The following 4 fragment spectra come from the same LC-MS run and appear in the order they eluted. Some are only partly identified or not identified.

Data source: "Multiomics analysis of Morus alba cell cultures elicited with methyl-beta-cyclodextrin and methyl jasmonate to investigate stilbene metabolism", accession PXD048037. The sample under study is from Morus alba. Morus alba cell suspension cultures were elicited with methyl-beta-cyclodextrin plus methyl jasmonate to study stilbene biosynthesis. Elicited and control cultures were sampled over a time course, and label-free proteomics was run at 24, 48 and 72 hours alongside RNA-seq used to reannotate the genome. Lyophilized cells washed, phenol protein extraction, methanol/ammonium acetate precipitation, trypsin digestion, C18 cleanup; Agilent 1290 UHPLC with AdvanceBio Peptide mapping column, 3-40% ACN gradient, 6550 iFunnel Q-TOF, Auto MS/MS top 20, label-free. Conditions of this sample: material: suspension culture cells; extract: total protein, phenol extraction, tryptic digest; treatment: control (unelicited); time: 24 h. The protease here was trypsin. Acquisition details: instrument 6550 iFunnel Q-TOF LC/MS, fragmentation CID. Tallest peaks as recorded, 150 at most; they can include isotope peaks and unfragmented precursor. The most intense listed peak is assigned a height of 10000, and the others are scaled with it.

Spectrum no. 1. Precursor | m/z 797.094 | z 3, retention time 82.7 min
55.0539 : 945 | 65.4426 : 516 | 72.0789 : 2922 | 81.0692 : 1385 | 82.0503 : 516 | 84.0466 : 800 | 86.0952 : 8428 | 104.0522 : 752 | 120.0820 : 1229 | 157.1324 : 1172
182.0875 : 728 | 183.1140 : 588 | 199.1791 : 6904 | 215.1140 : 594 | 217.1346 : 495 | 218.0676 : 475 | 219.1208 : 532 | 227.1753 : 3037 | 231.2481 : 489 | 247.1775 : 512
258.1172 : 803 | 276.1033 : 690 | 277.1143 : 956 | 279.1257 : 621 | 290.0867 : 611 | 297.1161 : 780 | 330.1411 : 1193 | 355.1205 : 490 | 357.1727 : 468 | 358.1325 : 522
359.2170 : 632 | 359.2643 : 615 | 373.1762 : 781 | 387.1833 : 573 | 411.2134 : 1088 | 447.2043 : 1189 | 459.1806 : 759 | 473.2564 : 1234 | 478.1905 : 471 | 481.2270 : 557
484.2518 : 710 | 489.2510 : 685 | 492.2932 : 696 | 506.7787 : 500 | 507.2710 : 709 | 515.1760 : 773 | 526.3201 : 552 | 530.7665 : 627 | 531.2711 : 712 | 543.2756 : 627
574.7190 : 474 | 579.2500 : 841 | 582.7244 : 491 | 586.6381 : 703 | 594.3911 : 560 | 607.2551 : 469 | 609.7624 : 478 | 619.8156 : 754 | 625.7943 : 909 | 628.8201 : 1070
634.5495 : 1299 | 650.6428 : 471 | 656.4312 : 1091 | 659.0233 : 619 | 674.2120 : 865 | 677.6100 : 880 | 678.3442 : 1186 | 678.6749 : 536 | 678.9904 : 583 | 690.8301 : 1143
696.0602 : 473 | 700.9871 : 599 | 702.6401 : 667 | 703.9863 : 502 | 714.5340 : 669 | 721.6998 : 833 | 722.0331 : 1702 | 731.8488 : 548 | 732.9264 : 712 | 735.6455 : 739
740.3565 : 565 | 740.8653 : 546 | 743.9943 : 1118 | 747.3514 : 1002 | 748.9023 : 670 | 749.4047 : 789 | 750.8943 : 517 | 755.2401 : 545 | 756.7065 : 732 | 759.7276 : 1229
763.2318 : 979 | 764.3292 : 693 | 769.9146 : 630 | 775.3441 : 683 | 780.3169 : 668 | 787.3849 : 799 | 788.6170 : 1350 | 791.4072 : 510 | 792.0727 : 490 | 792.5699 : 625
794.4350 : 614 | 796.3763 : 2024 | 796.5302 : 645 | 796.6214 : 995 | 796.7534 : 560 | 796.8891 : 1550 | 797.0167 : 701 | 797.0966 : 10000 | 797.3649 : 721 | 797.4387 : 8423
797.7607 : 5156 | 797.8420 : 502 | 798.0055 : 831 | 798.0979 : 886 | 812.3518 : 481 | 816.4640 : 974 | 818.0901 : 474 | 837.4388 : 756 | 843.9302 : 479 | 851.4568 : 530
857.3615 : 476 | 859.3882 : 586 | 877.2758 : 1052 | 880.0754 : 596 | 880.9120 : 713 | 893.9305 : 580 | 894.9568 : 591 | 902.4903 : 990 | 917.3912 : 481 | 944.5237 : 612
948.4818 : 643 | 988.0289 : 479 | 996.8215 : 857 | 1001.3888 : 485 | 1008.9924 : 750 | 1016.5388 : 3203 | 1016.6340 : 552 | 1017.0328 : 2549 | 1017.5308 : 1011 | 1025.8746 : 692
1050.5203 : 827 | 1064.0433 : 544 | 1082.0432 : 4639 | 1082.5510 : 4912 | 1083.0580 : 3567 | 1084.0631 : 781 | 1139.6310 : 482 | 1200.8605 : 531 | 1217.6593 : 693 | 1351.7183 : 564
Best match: LIMGSVSNHVISLAEC(+57.02)PVTIVK with a sodium ion in place of a proton (+21.982 Da); the site is not settled
Match confidence: uncertain
Alternatives: none in contention
Marked peaks:
- y3, 359.26
- y6, 656.43
- y7, 816.46
- y8^2+, 484.25
- y11^2+, 619.82
- y14^2+, 794.44
- y15^2+, 851.46
- y16^2+, 894.96
- y18^2+, 988.03
- y19^2+, 1016.54
- y20^2+, 1082.04
- y20^3+, 721.70
- b2, 227.18
- b13, 1351.72
- b20-17^2+, 1064.04
- a2, 199.18
- precursor-17^3+, 791.41
- immonium V, 72.08
- immonium L/I, 86.10
- immonium M, 104.05
- y20^3+ M+1, 722.03
- y19^2+ M+1, 1017.03
- y19^2+ M+2, 1017.53
- y20^2+ M+1, 1082.55
- y20^2+ M+2, 1083.06

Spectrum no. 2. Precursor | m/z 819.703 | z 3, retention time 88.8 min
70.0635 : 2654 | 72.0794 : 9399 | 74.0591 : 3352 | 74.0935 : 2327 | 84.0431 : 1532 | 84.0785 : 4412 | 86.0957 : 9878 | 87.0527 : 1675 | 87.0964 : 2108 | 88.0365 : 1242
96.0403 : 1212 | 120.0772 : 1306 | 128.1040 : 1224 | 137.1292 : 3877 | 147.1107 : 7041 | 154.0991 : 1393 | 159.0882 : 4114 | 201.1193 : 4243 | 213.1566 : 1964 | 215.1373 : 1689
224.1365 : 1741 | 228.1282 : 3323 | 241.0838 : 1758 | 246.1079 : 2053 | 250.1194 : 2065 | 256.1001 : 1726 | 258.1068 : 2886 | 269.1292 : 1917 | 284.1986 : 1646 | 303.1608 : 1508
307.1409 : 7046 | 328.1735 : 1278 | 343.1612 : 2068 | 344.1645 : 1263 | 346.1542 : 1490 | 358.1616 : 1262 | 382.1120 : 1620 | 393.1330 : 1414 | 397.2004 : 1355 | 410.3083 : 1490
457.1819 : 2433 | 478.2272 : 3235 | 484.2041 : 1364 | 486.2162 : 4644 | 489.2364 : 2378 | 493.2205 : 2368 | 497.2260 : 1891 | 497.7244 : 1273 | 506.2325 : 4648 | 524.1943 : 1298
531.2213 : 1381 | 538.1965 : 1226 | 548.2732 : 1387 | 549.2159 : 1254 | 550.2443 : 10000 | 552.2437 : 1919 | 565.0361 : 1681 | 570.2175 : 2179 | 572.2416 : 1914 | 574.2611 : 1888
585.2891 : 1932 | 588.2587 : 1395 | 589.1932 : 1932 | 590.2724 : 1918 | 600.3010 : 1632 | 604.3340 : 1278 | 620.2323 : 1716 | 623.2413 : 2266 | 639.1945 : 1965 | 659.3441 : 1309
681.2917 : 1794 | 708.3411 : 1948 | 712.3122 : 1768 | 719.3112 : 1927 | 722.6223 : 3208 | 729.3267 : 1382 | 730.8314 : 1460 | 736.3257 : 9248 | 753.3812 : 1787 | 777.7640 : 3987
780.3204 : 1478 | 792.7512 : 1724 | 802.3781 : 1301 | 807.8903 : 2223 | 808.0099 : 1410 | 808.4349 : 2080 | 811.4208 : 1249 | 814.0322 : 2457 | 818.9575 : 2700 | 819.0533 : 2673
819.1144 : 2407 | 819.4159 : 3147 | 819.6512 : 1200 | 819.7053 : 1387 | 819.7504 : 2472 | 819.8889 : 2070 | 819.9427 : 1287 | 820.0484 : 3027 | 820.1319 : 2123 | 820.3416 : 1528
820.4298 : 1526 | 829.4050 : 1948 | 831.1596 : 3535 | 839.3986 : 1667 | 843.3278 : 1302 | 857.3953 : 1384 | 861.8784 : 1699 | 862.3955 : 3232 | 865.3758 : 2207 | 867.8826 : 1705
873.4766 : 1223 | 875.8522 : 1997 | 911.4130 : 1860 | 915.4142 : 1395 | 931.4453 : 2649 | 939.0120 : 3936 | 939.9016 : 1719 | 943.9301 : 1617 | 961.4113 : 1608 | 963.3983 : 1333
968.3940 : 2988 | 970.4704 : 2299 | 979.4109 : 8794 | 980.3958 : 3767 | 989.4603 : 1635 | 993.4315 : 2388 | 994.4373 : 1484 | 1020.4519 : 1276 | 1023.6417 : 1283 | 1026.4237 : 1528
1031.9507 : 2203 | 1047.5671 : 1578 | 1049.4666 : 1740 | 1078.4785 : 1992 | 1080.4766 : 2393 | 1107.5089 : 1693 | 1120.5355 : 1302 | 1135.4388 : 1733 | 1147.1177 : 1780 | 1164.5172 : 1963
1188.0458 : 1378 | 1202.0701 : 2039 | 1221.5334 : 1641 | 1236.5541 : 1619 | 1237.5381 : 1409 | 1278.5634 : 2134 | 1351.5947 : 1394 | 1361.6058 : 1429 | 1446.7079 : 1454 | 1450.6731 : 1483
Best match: IDNYMVQQ(+0.98)LDGTVNEWGWC(+57.02)K
Match confidence: uncertain
Alternatives: IDNYMVQ(+0.98)QLDGTVNEWGWC(+57.02)K (uncertain)
Marked peaks for the first candidate:
- y1, 147.11
- y1^2+, 74.06
- y2, 307.14
- y3, 493.22
- y4, 550.24
- y6, 865.38
- y7, 979.41
- y8, 1078.48
- y9^2+, 590.27
- y10, 1236.55
- y11, 1351.59
- b3, 343.16
- b4, 506.23
- b6, 736.33
- b8, 993.43
- b10, 1221.53
- b11, 1278.56
- y7-18, 961.41
- y8-17^2+, 531.22
- y17-17^2+, 1049.47
- b5-17, 620.23
- b6-17, 719.31
- b12-18, 1361.61
- a2, 201.12
- a4, 478.23
- a6, 708.34
- precursor-17^3+, 814.03
- internal-Q(+0.98)LD, 358.16
- internal-QQ(+0.98)LD, 486.22
- immonium V, 72.08
- immonium E-18, 84.04
- immonium L/I, 86.10
- b8 M+1, 994.44

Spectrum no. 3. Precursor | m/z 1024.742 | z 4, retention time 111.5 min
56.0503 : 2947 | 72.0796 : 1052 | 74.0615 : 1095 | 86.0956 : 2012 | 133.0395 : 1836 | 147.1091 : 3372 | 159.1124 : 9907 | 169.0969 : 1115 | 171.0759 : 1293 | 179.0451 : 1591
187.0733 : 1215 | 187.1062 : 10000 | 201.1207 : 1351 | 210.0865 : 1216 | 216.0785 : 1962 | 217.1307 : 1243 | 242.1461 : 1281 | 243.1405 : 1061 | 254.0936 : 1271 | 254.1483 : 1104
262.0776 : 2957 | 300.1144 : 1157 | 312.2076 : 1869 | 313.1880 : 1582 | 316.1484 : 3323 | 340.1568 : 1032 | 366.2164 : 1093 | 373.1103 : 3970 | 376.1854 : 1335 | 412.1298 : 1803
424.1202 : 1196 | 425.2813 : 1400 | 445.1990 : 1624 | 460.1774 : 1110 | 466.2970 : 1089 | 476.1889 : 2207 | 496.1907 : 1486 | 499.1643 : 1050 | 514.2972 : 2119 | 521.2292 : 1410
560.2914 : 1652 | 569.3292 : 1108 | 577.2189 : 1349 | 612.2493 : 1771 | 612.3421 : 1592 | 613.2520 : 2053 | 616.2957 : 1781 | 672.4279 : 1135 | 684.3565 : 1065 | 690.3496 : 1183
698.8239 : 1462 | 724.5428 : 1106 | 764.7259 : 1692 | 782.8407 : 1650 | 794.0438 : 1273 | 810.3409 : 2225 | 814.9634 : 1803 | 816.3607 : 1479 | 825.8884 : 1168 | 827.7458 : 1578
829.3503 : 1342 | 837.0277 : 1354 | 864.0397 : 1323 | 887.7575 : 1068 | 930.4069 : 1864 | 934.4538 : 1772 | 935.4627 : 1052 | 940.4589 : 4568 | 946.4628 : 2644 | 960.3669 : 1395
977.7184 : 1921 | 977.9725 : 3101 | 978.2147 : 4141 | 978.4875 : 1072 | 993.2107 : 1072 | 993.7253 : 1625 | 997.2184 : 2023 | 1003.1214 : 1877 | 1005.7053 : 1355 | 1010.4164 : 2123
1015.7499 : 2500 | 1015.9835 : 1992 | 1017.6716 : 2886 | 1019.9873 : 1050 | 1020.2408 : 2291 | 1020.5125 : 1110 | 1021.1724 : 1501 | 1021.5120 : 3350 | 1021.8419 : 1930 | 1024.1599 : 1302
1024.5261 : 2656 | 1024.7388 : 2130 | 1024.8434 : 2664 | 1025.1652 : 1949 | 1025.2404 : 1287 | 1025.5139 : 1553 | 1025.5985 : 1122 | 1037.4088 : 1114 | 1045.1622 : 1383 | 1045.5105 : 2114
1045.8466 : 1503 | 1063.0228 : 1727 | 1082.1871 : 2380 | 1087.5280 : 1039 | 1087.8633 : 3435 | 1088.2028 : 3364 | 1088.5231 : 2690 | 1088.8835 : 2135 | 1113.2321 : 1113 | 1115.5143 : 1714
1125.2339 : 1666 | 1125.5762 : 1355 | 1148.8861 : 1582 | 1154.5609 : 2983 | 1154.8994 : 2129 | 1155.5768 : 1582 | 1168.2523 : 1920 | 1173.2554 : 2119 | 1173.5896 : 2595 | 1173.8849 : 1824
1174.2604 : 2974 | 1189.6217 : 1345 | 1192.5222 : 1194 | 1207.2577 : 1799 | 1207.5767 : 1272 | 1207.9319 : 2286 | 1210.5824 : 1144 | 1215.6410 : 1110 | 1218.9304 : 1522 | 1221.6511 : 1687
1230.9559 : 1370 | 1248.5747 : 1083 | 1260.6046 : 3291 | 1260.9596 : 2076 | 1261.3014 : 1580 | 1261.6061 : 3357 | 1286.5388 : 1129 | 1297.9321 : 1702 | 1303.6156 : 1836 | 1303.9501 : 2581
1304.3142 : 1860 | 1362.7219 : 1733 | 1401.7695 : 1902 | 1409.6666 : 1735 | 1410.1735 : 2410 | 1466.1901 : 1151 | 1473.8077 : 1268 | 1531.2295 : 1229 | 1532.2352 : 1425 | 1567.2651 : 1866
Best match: SVEC(+57.02)TGSIQAMISAFEC(+57.02)VHDGWGVAVLVGVPNKDDAFK as its M+2 isotope
Match confidence: outside chance
Alternatives: SVEC(+57.02)TGSIQ(+0.98)AMISAFEC(+57.02)VHDGWGVAVLVGVPNKDDAFK as its M+1 isotope (outside chance)
Marked peaks for the first candidate:
- y1^2+, 74.06
- y8, 934.45
- y11, 1189.62
- y13, 1401.77
- y16^2+, 814.96
- y28^3+, 1021.17
- y30^3+, 1087.53
- y31^3+, 1125.23
- y33^3+, 1173.26
- y36^4+, 977.72
- b2, 187.11
- b3, 316.15
- b4, 476.19
- b5, 577.22
- b29^2+, 1531.23
- b2-18, 169.10
- b8-18, 816.36
- a2, 159.11
- precursor-17^4+, 1019.99
- internal-GVP, 254.15
- internal-IQA, 313.19
- immonium V, 72.08
- immonium L/I, 86.10
- y8 M+1, 935.46
- y36^4+ M+1, 977.97
- y36^4+ M+2, 978.21
- precursor-17^4+ M+1, 1020.24
- y28^3+ M+1, 1021.51
- y28^3+ M+2, 1021.84
- y30^3+ M+1, 1087.86
- y30^3+ M+2, 1088.20
- y31^3+ M+1, 1125.58
- y33^3+ M+1, 1173.59

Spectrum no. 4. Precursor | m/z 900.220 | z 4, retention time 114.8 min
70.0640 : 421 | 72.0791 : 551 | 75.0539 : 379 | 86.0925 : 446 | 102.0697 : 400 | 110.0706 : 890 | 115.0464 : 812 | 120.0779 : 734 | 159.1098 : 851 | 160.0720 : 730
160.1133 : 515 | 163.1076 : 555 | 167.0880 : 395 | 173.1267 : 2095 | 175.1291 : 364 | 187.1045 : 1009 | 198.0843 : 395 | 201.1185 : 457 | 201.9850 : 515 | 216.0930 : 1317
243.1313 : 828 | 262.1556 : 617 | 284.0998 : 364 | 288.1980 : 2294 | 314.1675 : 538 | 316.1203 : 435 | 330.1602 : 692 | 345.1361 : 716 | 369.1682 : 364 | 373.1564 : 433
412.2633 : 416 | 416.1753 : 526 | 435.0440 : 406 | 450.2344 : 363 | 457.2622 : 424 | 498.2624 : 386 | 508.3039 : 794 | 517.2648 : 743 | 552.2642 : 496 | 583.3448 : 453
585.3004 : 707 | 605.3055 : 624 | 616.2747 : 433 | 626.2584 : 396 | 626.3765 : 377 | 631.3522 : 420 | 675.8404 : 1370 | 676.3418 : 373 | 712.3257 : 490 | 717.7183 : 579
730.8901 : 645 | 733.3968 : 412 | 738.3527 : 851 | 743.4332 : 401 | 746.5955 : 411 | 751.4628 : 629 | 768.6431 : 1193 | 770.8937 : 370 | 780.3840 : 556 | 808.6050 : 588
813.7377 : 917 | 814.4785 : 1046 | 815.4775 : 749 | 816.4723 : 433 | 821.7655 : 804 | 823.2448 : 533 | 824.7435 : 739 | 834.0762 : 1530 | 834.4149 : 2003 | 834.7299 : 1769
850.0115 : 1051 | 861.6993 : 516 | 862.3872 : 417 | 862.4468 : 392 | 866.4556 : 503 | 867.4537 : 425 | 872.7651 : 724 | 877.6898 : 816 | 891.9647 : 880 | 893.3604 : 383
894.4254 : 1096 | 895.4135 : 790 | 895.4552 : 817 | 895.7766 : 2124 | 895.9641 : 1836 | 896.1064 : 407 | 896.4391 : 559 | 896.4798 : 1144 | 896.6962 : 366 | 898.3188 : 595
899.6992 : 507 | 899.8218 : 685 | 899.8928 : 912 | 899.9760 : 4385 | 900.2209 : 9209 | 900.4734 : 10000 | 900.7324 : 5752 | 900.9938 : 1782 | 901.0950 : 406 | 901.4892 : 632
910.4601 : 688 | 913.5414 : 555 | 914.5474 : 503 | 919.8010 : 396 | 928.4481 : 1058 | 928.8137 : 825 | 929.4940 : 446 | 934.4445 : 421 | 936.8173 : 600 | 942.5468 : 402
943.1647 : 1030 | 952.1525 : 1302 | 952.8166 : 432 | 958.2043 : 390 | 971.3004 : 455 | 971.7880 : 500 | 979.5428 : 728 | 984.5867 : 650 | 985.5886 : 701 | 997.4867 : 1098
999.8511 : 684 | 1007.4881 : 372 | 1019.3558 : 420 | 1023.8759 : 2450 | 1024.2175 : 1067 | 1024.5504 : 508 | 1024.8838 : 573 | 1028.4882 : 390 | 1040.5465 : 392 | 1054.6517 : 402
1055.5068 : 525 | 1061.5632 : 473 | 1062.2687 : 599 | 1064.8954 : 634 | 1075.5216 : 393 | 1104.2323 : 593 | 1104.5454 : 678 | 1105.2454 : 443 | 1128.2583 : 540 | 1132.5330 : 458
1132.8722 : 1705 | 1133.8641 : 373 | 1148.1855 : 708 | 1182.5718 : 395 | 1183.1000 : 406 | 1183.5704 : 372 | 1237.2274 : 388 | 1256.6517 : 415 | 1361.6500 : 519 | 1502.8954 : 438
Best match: TNEAIATAHELAMSAGHAQFTPLHLAVALINDLR as its M+1 isotope
Match confidence: outside chance
Alternatives: TNEAIATAHELAMSAGHAQ(+0.98)FTPLHLAVALINDLR (outside chance)
Marked peaks for the first candidate:
- y2, 288.20
- y4, 517.26
- y6, 743.43
- y7, 814.48
- y8, 913.54
- y9, 984.59
- y17^3+, 631.35
- y28^3+, 999.85
- b2, 216.09
- b3, 345.14
- b4, 416.18
- b24^3+, 834.08
- b26^3+, 895.46
- b27^3+, 928.45
- b28^3+, 952.15
- b2-18, 198.08
- b14-17^2+, 712.33
- immonium P, 70.06
- immonium V, 72.08
- immonium H, 110.07
- immonium F, 120.08
- y7 M+1, 815.48
- b24^3+ M+1, 834.41
- y8 M+1, 914.55
- y9 M+1, 985.59